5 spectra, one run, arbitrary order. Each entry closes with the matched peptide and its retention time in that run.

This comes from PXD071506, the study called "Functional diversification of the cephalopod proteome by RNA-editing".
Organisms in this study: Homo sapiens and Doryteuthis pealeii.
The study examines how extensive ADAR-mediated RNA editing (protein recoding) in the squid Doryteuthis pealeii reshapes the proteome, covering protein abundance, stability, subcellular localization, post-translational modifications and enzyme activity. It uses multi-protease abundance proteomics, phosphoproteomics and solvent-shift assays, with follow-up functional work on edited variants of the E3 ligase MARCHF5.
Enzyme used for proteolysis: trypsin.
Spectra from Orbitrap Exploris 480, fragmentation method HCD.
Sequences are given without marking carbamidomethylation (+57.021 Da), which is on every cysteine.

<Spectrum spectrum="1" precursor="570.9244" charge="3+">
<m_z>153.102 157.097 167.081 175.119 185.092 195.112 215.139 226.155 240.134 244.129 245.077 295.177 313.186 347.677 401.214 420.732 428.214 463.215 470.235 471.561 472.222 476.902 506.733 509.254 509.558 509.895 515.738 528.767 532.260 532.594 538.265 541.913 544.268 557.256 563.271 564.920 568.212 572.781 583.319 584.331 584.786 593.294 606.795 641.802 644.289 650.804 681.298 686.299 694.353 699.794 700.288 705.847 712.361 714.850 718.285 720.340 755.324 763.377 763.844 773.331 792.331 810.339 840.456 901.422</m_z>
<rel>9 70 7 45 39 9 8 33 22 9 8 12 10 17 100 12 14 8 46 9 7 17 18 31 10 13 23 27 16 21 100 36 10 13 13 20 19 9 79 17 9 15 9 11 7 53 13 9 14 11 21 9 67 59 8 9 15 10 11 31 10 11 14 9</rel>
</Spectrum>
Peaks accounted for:
y1 +R	175.119
y3 +PE	401.214
y4 +S(ph)	568.212
y5 +L	681.298
y6 +E	810.339
y11++	699.794
y12++ +K	763.844
y13+++ +P	541.913
b2 +SP	185.092
b3 +K	313.186
b3++	157.097
b4 +D	428.214
b5 +E	557.256
b6 +S	644.289
b7 +E	773.331
b8 +K	901.422
b9++ +E	515.738
y4-H3PO4	470.235
y5-H3PO4	583.319
y6-H3PO4	712.361
y6-H2O	792.331
y7-H3PO4	840.456
y7-H3PO4++	420.732
y9-H3PO4++	528.767
y10-H3PO4++	593.294
y11-H3PO4++	650.804
y12-H3PO4++	714.850
y13-H3PO4++	763.377
b2-H2O	167.081
b3-H2O	295.177
b7-H2O	755.324
b9-H2O++	506.733
b10-H2O++	563.271
b11-H3PO4++	606.795
parent-H3PO4+++	538.265
parent-H2O+++	564.920
internal-PK	226.155
internal-KD	244.129
internal-DE	245.077
internal-PKDESE	686.299
Best match: SPKDESEKELS(ph)PER (confidence 0.99)
Eluted at 24.7 min

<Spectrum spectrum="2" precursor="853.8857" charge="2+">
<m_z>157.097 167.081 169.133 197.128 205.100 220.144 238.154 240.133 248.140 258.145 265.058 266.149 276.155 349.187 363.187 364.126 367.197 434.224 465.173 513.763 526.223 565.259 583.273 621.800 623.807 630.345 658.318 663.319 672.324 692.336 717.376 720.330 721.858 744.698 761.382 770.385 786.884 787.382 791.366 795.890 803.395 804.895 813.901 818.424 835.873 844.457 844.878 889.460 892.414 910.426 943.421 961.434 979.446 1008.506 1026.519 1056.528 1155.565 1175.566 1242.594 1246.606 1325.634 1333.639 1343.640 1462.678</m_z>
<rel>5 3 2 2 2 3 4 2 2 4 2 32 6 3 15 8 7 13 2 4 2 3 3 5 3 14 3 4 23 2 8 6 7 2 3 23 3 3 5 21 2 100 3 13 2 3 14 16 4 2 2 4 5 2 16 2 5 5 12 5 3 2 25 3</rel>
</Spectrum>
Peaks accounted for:
y2 +EK	276.155
y3 +S	363.187
y4 +A	434.224
y6 +PV	630.345
y7 +S	717.376
y8 +T	818.424
y9 +A	889.460
y10 +H	1026.519
y10++	513.763
y11 +E	1155.565
y12 +S	1242.594
y12++	621.800
y13 +T	1343.640
y13++	672.324
y14++ +V	721.858
y15++ +P	770.385
b2 +S(ph)P	265.058
b3 +V	364.126
b4 +T	465.173
y2-H2O	258.145
y10-H2O	1008.506
y13-H2O	1325.634
y13-H2O++	663.319
y15-H2O++	761.382
b2-H3PO4	167.081
b3-H3PO4	266.149
b4-H3PO4	367.197
b6-H3PO4	583.273
b7-H3PO4	720.330
b8-H3PO4	791.366
b9-H3PO4	892.414
b10-H3PO4	979.446
b12-H3PO4	1175.566
b13-H3PO4	1246.606
b13-H3PO4++	623.807
b14-H3PO4	1333.639
b15-H3PO4	1462.678
parent-H3PO4++	804.895
parent-H2O++	844.878
internal-PV-CO	169.133
internal-PV	197.128
Best match: S(ph)PVTSEHATSPVASEK (confidence 0.99)
Eluted at 31.3 min

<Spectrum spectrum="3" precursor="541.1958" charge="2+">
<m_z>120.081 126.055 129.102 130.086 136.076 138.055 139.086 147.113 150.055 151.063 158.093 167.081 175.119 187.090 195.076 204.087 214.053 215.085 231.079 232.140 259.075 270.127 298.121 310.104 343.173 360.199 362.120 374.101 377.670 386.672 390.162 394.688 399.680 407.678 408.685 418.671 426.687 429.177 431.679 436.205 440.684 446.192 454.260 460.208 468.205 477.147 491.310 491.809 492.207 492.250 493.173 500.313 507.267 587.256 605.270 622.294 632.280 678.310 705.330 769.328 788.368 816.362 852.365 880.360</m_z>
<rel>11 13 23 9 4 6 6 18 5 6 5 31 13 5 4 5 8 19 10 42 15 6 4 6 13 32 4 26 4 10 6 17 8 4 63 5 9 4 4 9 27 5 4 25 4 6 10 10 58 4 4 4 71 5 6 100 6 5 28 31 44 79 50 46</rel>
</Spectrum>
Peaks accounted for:
y1 +R	175.119
y2 +G	232.140
y3 +Q	360.199
y4 +F	507.267
y5 +D	622.294
y6 +M(ox)	769.328
y1-NH3	158.093
y3-NH3	343.173
y5-NH3	605.270
y6-CH4SO	705.330
y7-H3PO4	852.365
y7-H3PO4++	426.687
b2-H3PO4	215.085
b3-H3PO4	362.120
b4-H3PO4	477.147
parent-H3PO4++	492.207
Imm-F	120.081
Best match: MT(ph)M(ox)DFQGR (confidence 0.99)
Eluted at 36.6 min

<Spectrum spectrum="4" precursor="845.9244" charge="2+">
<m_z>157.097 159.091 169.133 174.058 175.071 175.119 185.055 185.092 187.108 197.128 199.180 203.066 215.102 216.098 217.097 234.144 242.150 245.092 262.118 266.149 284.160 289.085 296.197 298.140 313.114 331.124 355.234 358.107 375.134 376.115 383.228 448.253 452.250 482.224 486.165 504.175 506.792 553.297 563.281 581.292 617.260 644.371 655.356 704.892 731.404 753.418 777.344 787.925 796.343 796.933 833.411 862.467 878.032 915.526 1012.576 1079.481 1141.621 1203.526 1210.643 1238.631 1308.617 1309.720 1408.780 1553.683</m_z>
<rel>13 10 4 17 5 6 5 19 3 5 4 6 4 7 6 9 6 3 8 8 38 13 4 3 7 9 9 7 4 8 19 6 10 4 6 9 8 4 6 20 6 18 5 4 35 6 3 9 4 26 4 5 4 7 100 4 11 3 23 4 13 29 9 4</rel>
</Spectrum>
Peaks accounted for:
y1 +R	175.119
y4 +SSV	448.253
y6 +PV	644.371
y7 +S	731.404
y9 +AI	915.526
y10 +P	1012.576
y10++	506.792
y11 +E	1141.621
y12 +S(ph)	1308.617
b2 +SP	185.092
b3 +V	284.160
b4 +V	383.228
y12-H3PO4	1210.643
y13-H3PO4	1309.720
y13-H3PO4++	655.356
y14-H3PO4	1408.780
y14-H3PO4++	704.892
y15-H3PO4++	753.418
b3-H2O	266.149
b5-H3PO4	452.250
b6-H3PO4	581.292
b9-H3PO4	862.467
a2	157.097
a4	355.234
parent-H3PO4++	796.933
internal-PV-CO	169.133
internal-SS	175.071
internal-VS	187.108
internal-PV	197.128
internal-PVV	296.197
internal-EPA	298.140
Best match: SPVVS(ph)EPAISPVSSVR (confidence 0.99)
Eluted at 70.4 min

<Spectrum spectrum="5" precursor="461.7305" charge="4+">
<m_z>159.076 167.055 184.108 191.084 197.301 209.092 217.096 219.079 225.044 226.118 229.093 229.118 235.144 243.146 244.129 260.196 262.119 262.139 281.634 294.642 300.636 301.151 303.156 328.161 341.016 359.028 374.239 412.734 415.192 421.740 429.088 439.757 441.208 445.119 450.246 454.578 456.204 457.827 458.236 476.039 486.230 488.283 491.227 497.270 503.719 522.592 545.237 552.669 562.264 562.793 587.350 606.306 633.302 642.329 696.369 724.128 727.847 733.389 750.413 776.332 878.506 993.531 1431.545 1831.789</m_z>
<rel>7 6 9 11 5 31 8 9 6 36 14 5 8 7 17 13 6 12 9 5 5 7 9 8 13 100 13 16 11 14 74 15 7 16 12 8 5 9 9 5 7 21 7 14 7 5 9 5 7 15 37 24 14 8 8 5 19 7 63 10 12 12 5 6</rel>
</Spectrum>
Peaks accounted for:
y2 +IK	260.196
y3 +N	374.239
y4 +N	488.283
y5 +V	587.350
y6 +Y	750.413
y7 +K	878.506
y7++	439.757
y8 +D	993.531
y8++	497.270
y9++ +M	562.793
y10++ +S	606.306
y13++ +GDA	727.847
b2 +FN	262.119
b5 +KGD	562.264
b5++	281.634
b6 +A	633.302
y6-NH3	733.389
b5-NH3	545.237
internal-KGD	301.151
internal-VNN	328.161
internal-NKGD	415.192
internal-YVNN	491.227
Best match: FNKGDASMDKYVNNIK (confidence 0.99)
Eluted at 48.8 min